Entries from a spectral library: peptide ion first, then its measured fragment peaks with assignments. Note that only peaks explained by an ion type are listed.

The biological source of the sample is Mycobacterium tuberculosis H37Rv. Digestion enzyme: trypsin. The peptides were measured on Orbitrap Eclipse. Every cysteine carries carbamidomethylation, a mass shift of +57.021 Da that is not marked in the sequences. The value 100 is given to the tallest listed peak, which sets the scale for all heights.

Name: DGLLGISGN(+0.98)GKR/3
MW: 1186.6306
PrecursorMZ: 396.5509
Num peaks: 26
143.118 51 int. GL-CO
145.060 6 a2
158.092 5 y1-NH3
171.112 12 int. GL
173.056 6 b2
173.128 3 int. IS-CO
175.119 28 y1
183.113 3 int. IS-H2O
201.123 6 int. IS
238.135 4 y4(2+)
258.144 10 a3
266.647 5 y5(2+)
284.196 3 int. GLL
286.139 10 b3
310.161 17 y6(2+)
343.209 4 y3-NH3
360.236 45 y3
366.706 4 y7(2+)
457.251 3 y4-H2O
458.240 3 y4-NH3
475.262 18 y4
532.284 25 y5
602.293 3 y6-NH3
619.316 100 y6
732.399 6 y7
789.421 17 y8
Assignment confidence: firm, 99%

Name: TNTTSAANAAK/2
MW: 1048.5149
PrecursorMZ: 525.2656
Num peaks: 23
129.102 18 y1-H2O
130.086 9 y1-NH3
147.113 15 y1
171.077 11 int. TS-H2O
188.103 15 a2
189.087 12 int. TS
198.088 5 b2-H2O
199.071 12 b2-NH3
216.098 69 b2
218.152 6 y2
289.188 14 y3
299.137 8 b3-H2O
317.146 11 b3
403.232 14 y4
465.737 26 y10-H2O(2+)
474.269 30 y5
487.221 5 b5-H2O
516.260 12 parent-H2O(2+)
545.306 24 y6
632.339 96 y7
733.388 77 y8
816.427 8 y9-H2O
834.435 100 y9
Assignment confidence: firm, 99%

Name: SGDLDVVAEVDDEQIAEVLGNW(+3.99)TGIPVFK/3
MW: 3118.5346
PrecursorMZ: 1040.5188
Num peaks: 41
120.081 3 imm. F
129.102 8 y1-H2O
130.086 4 y1-NH3
147.113 6 y1
187.108 3 int. DV-CO
197.129 13 y3(2+)
201.087 8 int. AE
201.124 4 int. DL-CO
215.104 4 int. DV
229.119 6 int. DL
258.109 3 int. EQ
260.088 17 b3
276.171 6 y2-H2O
294.182 41 y2
300.156 6 int. VAE
328.187 4 int. LDV
344.144 4 int. DLD
344.197 10 int. PVF
360.104 5 int. DDE
373.134 3 int. DEQ
373.176 3 b4
393.250 4 y3
459.173 3 int. EVDD
470.188 13 b5-H2O
488.197 18 b5
490.303 100 y4
569.257 9 b6-H2O
587.264 20 b6
603.386 4 y5
660.409 7 y6
668.320 4 b7-H2O
686.334 13 b7
757.367 7 b8
761.454 6 y7
868.388 3 b9-H2O
886.402 13 b9
951.527 3 y8
985.473 6 b10
1065.558 4 y9
1122.587 16 y10
1235.674 7 y11
Assignment confidence: good, 90%